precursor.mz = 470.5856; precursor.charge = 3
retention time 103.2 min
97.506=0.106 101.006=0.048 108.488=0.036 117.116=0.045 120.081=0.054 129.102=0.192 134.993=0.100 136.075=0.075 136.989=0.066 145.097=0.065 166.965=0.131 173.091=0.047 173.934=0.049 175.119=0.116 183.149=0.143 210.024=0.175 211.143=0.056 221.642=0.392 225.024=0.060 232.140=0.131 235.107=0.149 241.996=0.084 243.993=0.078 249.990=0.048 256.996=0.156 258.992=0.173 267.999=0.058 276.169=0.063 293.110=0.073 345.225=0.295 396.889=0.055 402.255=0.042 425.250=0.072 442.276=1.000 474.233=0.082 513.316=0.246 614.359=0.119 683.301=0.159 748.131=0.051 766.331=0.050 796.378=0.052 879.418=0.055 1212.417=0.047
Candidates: {"DFKYELTAPIGR": "99%"}
Mods: none | Molecular formula: C65H100N16O19 | Calculated monoisotopic mass: 1408.7351 Da | Precursor error: -0.1 ppm | Bonds covered: 7 of 11 | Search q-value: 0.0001 | Observed mass: 1408.735 Da | Order not fixed by the main ion series: D1-E5
Marked peaks:
97.506=0.106[?] 101.006=0.048[?] 108.488=0.036[?] 117.116=0.045[?] 120.081=0.054[imm. F] 129.102=0.192[?] 134.993=0.100[?] 136.075=0.075[imm. Y] 136.989=0.066[?] 145.097=0.065[TA-CO internal] 166.965=0.131[?] 173.091=0.047[TA internal] 173.934=0.049[?] 175.119=0.116[y1] 183.149=0.143[PI-CO internal] 210.024=0.175[?] 211.143=0.056[PI internal] 221.642=0.392[y4^2] 225.024=0.060[?] 232.140=0.131[y2] 235.107=0.149[a2] 241.996=0.084[?] 243.993=0.078[?] 249.990=0.048[?] 256.996=0.156[?] 258.992=0.173[?] 267.999=0.058[?] 276.169=0.063[FK internal] 293.110=0.073[YE internal] 345.225=0.295[y3] 396.889=0.055[?] 402.255=0.042[?] 425.250=0.072[y4-NH3] 442.276=1.000[y4] 474.233=0.082[?] 513.316=0.246[y5] 614.359=0.119[y6] 683.301=0.159[b5] 748.131=0.051[?] 766.331=0.050[?] 796.378=0.052[b6] 879.418=0.055[b7-H2O] 1212.417=0.047[?]

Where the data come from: The study covers Leishmania tarentolae and Trypanosoma cruzi cruzi. Digest: trypsin. Instrument of acquisition: Q Exactive.